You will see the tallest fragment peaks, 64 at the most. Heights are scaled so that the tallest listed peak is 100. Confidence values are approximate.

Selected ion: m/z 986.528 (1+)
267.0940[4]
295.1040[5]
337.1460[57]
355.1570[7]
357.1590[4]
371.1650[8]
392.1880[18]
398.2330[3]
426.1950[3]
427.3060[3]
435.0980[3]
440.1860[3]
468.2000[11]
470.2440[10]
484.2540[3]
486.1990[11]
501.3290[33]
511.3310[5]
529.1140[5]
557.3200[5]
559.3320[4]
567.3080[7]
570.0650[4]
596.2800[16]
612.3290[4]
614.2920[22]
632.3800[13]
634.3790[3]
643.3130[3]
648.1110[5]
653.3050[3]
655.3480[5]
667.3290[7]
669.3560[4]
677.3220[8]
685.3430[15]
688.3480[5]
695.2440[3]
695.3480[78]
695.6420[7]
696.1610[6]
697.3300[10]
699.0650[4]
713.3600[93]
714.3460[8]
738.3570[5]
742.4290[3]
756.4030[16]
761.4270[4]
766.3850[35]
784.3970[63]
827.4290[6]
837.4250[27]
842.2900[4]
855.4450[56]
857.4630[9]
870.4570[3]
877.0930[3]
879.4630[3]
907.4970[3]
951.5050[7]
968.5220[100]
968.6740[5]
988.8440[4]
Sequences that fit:
1. EPQMKVAAL (confidence 0.99)
Mods: none
Elemental formula: C43H75N11O13S
Calculated monoisotopic mass: 985.5267 Da
Explained intensity: 68%
Backbone bonds with an ion: 7 of 8
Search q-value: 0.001
Protein: Secreted and transmembrane protein 1 (SECTM1, Q8WVN6)
Position in protein: 186-194
Annotation:
- 968.5220: p-H2O
- 713.3600: b6
- 695.3480: b6-H2O
- 784.3970: b7
- 855.4450: b8
- 766.3850: b7-H2O
- 501.3290: y5
- 837.4250: b8-H2O
- 614.2920: b5
- 596.2800: b5-H2O
- 756.4030: a7
- 632.3800: y6
- 468.2000: b4-H2O
- 486.1990: b4
- 857.4630: y8
- 355.1570: b3
- 827.4290: a8
- 655.3480: internal PQMKVA
- 357.1590: internal PQM

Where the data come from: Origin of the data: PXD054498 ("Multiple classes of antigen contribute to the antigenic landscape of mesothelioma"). Sample source (organism): Homo sapiens. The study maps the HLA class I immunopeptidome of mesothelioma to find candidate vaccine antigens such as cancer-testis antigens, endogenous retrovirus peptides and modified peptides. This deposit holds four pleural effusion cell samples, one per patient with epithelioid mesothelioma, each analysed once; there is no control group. Sample details: material: pleural effusion cells; clinical group: epithelioid malignant pleural mesothelioma; extract: HLA class I peptides (W6/32 immunoprecipitation). The peptides were analyzed without enzymatic digestion. Acquisition instrument: Bruker Daltonics timsTOF series.